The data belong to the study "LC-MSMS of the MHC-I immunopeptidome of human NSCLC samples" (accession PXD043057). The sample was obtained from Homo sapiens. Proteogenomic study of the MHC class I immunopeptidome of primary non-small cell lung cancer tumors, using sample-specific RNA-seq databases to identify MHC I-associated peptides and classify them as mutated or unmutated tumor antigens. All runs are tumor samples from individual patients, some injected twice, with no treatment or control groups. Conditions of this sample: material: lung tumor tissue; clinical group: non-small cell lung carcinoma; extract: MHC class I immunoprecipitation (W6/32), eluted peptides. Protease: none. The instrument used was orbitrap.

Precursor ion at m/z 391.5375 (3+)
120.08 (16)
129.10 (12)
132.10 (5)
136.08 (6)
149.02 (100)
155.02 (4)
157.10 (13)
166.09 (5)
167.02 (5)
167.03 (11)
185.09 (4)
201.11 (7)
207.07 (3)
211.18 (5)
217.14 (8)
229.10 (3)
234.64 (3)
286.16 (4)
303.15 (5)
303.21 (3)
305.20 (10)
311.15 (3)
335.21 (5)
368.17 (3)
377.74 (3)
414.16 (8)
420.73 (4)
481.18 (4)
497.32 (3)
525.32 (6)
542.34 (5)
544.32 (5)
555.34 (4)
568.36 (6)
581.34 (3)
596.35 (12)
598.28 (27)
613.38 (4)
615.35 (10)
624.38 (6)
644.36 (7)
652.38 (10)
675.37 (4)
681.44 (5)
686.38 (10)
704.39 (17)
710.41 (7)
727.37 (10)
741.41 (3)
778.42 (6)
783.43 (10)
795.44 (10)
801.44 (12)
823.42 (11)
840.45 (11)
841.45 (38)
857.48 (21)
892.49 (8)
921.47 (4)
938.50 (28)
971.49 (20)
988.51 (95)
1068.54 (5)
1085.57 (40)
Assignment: SPMLERRHF (confidence 99%)
Modifications: none; Chemical formula: C51H81N17O13S; Calculated monoisotopic mass: 1171.5920 Da; Error: -1.2 ppm; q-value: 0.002; Species: Homo sapiens; Neutral mass: 1171.591 Da; Order not fixed by the main ion series: L4-E5
Matched peaks:
166.09	y1 +F
303.15	y2 +H
615.35	y4 +RR
857.48	y6 +LE
1085.57	y8 +PM
185.09	b2 +SP
727.37	y5-NH3
840.45	y6-NH3
420.73	y6-NH3²⁺
971.49	y7-NH3
1068.54	y8-NH3
157.10	a2
555.34	internal-LERR
783.43	internal-PMLERR
120.08	immonium F